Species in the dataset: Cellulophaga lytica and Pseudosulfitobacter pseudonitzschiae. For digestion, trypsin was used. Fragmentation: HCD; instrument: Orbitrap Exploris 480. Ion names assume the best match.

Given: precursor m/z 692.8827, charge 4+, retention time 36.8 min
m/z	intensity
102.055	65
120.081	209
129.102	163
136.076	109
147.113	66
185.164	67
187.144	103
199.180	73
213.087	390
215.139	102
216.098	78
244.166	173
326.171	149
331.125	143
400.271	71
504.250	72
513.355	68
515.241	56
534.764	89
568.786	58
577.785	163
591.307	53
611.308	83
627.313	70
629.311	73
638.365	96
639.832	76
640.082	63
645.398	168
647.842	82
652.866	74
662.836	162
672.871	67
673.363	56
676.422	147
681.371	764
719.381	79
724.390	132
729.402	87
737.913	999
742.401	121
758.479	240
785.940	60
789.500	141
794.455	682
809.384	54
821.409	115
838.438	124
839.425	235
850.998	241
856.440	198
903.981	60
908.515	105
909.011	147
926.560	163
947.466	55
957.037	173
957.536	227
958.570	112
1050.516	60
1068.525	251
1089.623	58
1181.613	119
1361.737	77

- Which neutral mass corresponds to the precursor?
  Subtract 1.00728 from the m/z and multiply the result by 4: 2767.502 Da.

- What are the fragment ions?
  147.113,y1
244.166,y2
400.271,y3
513.355,y4
676.422,y5
789.500,y6
926.560,y7
1089.623,y8
652.866,y10²⁺
1361.737,y11
681.371,y11²⁺
737.913,y12²⁺
794.455,y13²⁺
850.998,y14²⁺
908.515,y15²⁺
957.037,y16²⁺
638.365,y16³⁺
629.311,b5
742.401,b6
856.440,b7
1068.525,b9
534.764,b9²⁺
1181.613,b10
591.307,b10²⁺
647.842,b11²⁺
129.102,y1-H2O
729.402,y12-NH3²⁺
785.940,y13-NH3²⁺
611.308,b5-H2O
724.390,b6-H2O
838.438,b7-H2O
839.425,b7-NH3
1050.516,b9-H2O
102.055,a1
215.139,a2
213.087,internal PD
216.098,internal NT
326.171,internal PDI
136.076,Y immonium
909.011,y15²⁺ iso1
957.536,y16²⁺ iso1

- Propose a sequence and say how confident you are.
    ELKEEINPDIILGNTYHLYLRPK - confident

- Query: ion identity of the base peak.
  Assignment for m/z 737.913: y12²⁺, i.e. the last 12 residues (LGNTYHLYLRPK), charge 2+.

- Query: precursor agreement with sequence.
  The theoretical m/z is 692.8800, which gives an error of +3.9 ppm.

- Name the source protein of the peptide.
  Queuine tRNA-ribosyltransferase (tgt, F0RIA6, Cellulophaga lytica), residues 47 to 69.

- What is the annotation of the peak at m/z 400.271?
  The ion y3 gives the peak at m/z 400.271; it corresponds to the last 3 residues (RPK), charge 1+.